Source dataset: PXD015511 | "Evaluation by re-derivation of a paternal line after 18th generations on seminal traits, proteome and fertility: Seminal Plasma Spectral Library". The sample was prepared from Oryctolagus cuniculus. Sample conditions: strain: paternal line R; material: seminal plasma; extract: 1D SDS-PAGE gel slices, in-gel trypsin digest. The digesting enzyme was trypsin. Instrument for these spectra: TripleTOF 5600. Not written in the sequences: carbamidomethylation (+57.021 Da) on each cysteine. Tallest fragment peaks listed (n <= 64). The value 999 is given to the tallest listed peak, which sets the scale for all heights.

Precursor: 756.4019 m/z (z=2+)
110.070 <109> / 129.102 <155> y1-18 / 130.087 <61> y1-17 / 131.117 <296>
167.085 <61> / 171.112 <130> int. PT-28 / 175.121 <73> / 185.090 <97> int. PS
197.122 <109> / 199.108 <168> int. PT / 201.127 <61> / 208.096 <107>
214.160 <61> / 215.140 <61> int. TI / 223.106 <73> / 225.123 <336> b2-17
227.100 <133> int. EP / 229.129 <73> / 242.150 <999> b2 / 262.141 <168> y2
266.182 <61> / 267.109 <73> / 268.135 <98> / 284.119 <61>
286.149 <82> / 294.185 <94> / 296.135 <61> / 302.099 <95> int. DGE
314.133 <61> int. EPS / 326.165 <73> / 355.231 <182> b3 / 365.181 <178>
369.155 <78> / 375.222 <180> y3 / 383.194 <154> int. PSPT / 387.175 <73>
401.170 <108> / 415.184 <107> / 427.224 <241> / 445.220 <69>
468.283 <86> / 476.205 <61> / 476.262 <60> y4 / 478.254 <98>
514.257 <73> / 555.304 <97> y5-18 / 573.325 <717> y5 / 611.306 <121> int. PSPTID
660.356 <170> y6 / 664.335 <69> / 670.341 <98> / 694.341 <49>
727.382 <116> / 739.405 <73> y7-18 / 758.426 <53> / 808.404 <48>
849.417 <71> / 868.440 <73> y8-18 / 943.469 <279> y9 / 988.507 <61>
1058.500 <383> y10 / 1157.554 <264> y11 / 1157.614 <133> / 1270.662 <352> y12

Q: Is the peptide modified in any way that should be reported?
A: No.

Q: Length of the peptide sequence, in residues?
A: Number of residues: 14.

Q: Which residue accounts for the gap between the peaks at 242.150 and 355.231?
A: The distance between the peaks is 113.081, which fits the residue mass of leucine or isoleucine (L/I), 113.084.

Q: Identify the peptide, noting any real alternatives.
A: LQIVDGEPSPTIDK, probability 99%

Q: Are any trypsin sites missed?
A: None were missed.